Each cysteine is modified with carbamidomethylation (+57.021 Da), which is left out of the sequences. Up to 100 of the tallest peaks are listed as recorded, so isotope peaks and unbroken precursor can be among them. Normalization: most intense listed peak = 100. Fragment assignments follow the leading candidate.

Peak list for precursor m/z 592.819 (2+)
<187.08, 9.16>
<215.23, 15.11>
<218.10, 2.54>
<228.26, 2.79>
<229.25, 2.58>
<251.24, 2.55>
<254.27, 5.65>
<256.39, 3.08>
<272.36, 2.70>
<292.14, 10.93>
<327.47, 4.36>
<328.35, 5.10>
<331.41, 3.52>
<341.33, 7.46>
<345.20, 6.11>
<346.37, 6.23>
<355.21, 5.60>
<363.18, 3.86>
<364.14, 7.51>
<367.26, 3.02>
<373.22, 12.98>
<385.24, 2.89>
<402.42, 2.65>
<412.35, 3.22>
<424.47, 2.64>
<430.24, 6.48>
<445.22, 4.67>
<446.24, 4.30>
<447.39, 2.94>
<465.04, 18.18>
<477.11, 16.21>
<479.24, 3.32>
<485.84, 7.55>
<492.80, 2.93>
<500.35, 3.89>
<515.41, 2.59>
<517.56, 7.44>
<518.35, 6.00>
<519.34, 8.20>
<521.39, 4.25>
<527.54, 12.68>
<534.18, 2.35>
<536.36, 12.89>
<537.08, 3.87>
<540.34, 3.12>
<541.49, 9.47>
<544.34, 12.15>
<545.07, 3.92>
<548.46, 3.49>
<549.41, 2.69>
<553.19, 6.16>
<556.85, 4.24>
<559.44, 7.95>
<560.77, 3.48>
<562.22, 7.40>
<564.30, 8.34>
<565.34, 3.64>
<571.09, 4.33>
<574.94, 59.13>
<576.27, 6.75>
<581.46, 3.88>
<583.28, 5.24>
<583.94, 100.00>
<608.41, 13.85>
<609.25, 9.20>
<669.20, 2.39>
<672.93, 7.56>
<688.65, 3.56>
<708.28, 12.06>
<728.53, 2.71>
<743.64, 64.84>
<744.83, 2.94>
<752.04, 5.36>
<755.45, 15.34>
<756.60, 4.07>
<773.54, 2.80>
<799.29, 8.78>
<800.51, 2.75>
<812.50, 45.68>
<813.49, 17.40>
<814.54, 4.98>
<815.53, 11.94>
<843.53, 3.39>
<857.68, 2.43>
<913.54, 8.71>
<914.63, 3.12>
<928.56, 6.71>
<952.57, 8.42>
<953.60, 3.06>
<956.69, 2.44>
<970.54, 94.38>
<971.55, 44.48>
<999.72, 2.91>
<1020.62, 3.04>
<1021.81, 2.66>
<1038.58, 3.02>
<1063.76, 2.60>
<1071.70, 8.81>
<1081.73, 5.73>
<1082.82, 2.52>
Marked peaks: {"331.41": "y3+", "608.41": "y5+", "755.45": "y6+", "812.50": "y7+", "913.54": "y8+", "970.54": "y9+", "1071.70": "y10+", "536.36": "y10++", "215.23": "b2+", "272.36": "b3+", "373.22": "b4+", "430.24": "b5+", "1038.58": "b10+", "952.57": "y9-H2O+", "527.54": "y10-H2O++", "254.27": "b3-H2O+", "355.21": "b4-H2O+", "412.35": "b5-H2O+", "559.44": "b6-H2O+", "1020.62": "b10-H2O+", "187.08": "a2+", "583.94": "p-H2O++", "756.60": "y6+ isotope", "813.49": "y7+ isotope", "914.63": "y8+ isotope", "971.55": "y9+ isotope"}
Assignment: LTGTGFYNLAK, high, 99%
Monoisotopic mass: 1183.6237 Da
Intensity explained: 48%
Protein: TonB dependent receptor (MXAN_4559, Q1D3P6)
Taxon: Myxococcus xanthus
Residues the ladder does not order: Y7-N8, L9-A10

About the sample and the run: Source species: Myxococcus xanthus DK 1622. The sample: strain: DK1622; material: colony cells from interaction zone; medium: CTT agar (1.5%); pairing: wild type with wild type (non-boundary); genotype: wild type. The proteins had been digested by trypsin. Instrument = LTQ Orbitrap Velos; fragmentation = CID. Expect fragment mass errors of up to 0.5 m/z.